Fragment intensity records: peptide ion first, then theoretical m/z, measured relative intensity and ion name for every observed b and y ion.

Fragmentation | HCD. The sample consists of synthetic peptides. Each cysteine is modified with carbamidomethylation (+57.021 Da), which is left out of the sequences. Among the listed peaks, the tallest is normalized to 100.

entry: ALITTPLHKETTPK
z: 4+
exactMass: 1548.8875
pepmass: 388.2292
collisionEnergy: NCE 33
ms2:
  147.113: 20  # y_1
  185.128: 35  # b_2
  244.166: 91  # y_2
  298.213: 4  # b_3
  345.213: 8  # y_3
  350.870: 8  # y_9+++
  352.203: 3  # y_6++
  399.260: 2  # b_4
  420.732: 62  # y_7++
  446.261: 12  # y_4
  477.274: 17  # y_8++
  525.801: 100  # y_9++
  575.304: 18  # y_5
  576.325: 25  # y_10++
  626.848: 12  # y_11++
  703.398: 30  # y_6
  840.457: 33  # y_7
  953.541: 9  # y_8
  1050.594: 16  # y_9

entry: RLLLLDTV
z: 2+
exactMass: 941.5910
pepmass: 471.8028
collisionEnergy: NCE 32
ms2:
  118.086: 24  # y_1
  219.134: 20  # y_2
  270.192: 2  # b_2
  383.277: 12  # b_3
  413.263: 2  # b_7++
  496.361: 48  # b_4
  609.445: 40  # b_5
  724.472: 100  # b_6
  825.519: 22  # b_7

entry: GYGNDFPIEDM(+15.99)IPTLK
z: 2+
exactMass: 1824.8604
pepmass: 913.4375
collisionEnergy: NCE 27
ms2:
  147.113: 3  # y_1
  221.092: 6  # b_2
  260.197: 2  # y_2
  278.114: 3  # b_3
  361.245: 2  # y_3
  392.156: 3  # b_4
  458.297: 33  # y_4
  507.183: 10  # b_5
  571.381: 3  # y_5
  586.815: 14  # y_10++
  654.252: 12  # b_6
  660.349: 8  # y_11++
  718.417: 5  # y_6
  803.395: 1  # y_14++
  833.444: 8  # y_7
  864.389: 1  # b_8
  962.486: 13  # y_8
  993.431: 1  # b_9
  1075.570: 6  # y_9
  1172.623: 100  # y_10
  1319.692: 13  # y_11
  1368.578: 2  # b_12
  1434.719: 5  # y_12
  1605.783: 1  # y_14

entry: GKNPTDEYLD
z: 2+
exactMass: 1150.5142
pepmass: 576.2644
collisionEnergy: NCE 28
ms2:
  134.045: 24  # y_1
  186.124: 31  # b_2
  247.129: 45  # y_2
  300.167: 11  # b_3
  410.192: 4  # y_3
  453.204: 15  # b_8++
  498.267: 6  # b_5
  509.746: 10  # b_9++
  613.294: 11  # b_6
  742.337: 23  # b_7
  852.362: 10  # y_7
  905.400: 100  # b_8
  966.405: 5  # y_8
  1018.484: 15  # b_9

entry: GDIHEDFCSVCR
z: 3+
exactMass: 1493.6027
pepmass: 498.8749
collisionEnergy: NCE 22
ms2:
  173.056: 2  # b_2
  175.119: 3  # y_1
  217.613: 3  # y_3++
  261.129: 7  # y_4++
  334.138: 2  # b_6++
  335.150: 23  # y_2
  341.144: 14  # y_5++
  407.672: 15  # b_7++
  414.678: 3  # y_6++
  423.199: 2  # b_4
  434.218: 26  # y_3
  487.687: 10  # b_8++
  521.250: 100  # y_4
  531.203: 2  # b_9++
  552.241: 2  # b_5
  605.242: 2  # y_9++
  661.784: 4  # y_10++
  667.268: 16  # b_6
  681.281: 20  # y_5
  814.337: 31  # b_7
  974.367: 4  # b_8
  1061.399: 2  # b_9